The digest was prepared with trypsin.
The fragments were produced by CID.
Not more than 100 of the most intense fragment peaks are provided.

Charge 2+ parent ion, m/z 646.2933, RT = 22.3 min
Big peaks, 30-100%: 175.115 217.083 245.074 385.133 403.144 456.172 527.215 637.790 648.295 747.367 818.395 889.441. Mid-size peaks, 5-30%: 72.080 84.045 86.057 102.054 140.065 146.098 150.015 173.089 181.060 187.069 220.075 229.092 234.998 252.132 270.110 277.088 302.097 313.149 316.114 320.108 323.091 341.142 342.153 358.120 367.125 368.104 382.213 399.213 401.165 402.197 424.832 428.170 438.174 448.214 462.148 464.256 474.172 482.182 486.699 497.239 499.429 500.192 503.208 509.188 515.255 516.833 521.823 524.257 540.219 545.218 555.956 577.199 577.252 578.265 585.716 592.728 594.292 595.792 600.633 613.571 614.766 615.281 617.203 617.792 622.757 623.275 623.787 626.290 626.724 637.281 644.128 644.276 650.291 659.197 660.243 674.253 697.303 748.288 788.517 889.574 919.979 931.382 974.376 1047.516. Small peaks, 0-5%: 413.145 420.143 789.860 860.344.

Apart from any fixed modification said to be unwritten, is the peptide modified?
The answer is no.

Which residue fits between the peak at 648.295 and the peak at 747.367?
Measured gap 99.072 versus residue mass 99.068: a match to valine (V).

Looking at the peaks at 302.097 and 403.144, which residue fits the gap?
The peaks are 101.047 apart, matching threonine (T) with residue mass 101.048.

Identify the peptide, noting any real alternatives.
DEGTAAVAESADR [99%]

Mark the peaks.
448.214	y4
577.252	y5
648.295	y6
747.367	y7
818.395	y8
889.441	y9
1047.516	y11
524.257	y11(2+)
245.074	b2
302.097	b3
403.144	b4
545.218	b6
644.276	b7
931.382	b10
515.255	y11-H2O(2+)
385.133	b4-H2O
456.172	b5-H2O
527.215	b6-H2O
626.290	b7-H2O
697.303	b8-H2O
217.083	a2
637.281	parent-H2O(2+)
637.790	parent-NH3(2+)
187.069	internal EG
72.080	V immonium
84.045	E-H2O immonium
102.054	E immonium

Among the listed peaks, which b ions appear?
b2, b3, b4, b6, b7 and b10.

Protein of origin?
2-oxo acid dehydrogenase subunit E2 (pdhC, I3R8Q8), residues 180 to 192.

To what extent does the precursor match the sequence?
From the calculated m/z, 646.2917, an error of +2.5 ppm follows.

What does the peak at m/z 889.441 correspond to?
m/z 889.441: y9, the last 9 residues (AAVAESADR), charge 1+.